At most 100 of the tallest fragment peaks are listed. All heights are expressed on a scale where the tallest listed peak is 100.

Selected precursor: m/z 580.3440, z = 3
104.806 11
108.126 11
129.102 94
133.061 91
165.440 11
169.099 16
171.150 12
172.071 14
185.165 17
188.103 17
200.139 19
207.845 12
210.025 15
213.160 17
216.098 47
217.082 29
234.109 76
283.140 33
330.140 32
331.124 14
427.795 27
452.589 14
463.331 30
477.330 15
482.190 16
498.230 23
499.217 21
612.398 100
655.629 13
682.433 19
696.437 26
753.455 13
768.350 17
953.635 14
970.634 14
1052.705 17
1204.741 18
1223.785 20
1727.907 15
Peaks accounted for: 133.061 -> y1 +N, 234.109 -> y2 +T, 200.139 -> b2 +AK, 427.795 -> b8++, 953.635 -> b9 +V, 477.330 -> b9++, 1052.705 -> b10 +V, 1223.785 -> b12 +GN, 612.398 -> b12++, 696.437 -> b14++ +PA, 753.455 -> b15++ +N, 216.098 -> y2-H2O, 217.082 -> y2-NH3, 330.140 -> y3-H2O, 331.124 -> y3-NH3, 498.230 -> y5-H2O, 499.217 -> y5-NH3, 768.350 -> y8-H2O, 169.099 -> int PA, 172.071 -> int GN, 185.165 -> int VI-CO, 213.160 -> int VI, 283.140 -> int NPA
Proposed peptides: {"AKKSVKVIVVGNPANTN": 0.99}
PTMs: none
Calculated monoisotopic mass: 1738.0101 Da
Mass error: +0.0 ppm
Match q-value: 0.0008
Protein's organism: Homo sapiens
Observed mass: 1738.010 Da

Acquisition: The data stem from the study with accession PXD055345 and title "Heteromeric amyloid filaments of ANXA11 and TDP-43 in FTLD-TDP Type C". The sample originates from Homo sapiens. Conditions of this sample: material: prefrontal cortex, sarkosyl-insoluble filament extract; clinical group: FTLD-TDP type C; extract: sarkosyl-insoluble, chymotrypsin digest; fraction: 5. Digestion: chymotrypsin. Peptides were fragmented with HCD and the spectra were recorded on Q Exactive Plus.